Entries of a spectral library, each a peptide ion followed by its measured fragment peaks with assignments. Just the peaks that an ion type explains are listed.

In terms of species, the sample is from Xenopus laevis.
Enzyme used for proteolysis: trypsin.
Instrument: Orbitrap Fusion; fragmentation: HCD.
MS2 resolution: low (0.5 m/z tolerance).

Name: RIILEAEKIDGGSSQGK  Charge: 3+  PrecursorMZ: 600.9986
128.98 100 y1-H2O or a1
136.00 56 b2 2+
147.07 23 y1
249.13 13 b4 2+
355.11 8 a3
533.78 11 b9 2+
620.21 18 y7
696.32 12 b6
735.20 22 y8
736.18 12 y8 13C
799.48 10 b15 2+
825.39 30 b7
848.32 12 y9
953.39 10 b8
Conf.: 0.99